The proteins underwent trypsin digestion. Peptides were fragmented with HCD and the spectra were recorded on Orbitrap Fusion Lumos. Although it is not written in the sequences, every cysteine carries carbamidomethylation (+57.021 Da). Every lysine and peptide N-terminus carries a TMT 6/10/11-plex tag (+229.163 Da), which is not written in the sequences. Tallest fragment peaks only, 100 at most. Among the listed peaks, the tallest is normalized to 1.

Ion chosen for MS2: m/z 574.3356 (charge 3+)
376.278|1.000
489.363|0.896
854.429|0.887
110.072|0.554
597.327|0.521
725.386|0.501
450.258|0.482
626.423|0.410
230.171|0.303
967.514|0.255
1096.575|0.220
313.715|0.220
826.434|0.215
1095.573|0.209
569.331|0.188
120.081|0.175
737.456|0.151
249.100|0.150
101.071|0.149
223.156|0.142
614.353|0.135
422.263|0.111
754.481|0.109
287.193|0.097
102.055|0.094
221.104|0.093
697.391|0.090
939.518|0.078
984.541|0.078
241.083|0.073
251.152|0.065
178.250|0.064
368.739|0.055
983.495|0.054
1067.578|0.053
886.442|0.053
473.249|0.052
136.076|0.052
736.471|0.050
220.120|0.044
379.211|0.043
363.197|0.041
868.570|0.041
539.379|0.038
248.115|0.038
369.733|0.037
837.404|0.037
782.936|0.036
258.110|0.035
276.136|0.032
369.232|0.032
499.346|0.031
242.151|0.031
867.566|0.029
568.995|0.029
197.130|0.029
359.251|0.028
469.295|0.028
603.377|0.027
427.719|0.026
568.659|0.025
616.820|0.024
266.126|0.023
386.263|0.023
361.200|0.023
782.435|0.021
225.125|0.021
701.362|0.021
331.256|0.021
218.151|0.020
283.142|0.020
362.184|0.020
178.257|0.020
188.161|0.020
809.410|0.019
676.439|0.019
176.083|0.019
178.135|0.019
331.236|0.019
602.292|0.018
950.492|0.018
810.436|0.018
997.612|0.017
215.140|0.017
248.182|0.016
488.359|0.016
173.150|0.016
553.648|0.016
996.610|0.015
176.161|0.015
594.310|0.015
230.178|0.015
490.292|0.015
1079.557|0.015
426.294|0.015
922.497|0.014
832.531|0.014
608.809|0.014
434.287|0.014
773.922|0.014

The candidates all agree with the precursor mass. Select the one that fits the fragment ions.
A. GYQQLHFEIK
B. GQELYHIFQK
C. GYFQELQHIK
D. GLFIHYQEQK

C, which is GYFQELQHIK. The b and y ions that match come to 5 for A, 2 for B, 16 for C and 2 for D.

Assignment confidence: very high, 99%
What each peak is: 376.278 y1; 489.363 y2; 626.423 y3; 313.715 y3^2+; 754.481 y4; 867.566 y5; 434.287 y5^2+; 996.610 y6; 287.193 b1; 450.258 b2; 597.327 b3; 725.386 b4; 854.429 b5; 967.514 b6; 1095.573 b7; 616.820 b8^2+; 359.251 y1-17; 736.471 y4-18; 737.456 y4-17; 369.232 y4-17^2+; 490.292 y6-17^2+; 837.404 b5-17; 950.492 b6-17; 422.263 a2; 569.331 a3; 697.391 a4; 826.434 a5; 939.518 a6; 1067.578 a7; 568.659 p-17^3+; 223.156 int HI-28; 242.151 int LQ; 251.152 int HI; 258.110 int QE; 266.126 int QH; 276.136 int FQ; 379.211 int LQH; 101.071 Imm-Q; 102.055 Imm-E; 110.072 Imm-H; 120.081 Imm-F; 136.076 Imm-Y; 230.171 tag ion; 568.995 p-17^3+ isotope; 997.612 y6 isotope; 1096.575 b7 isotope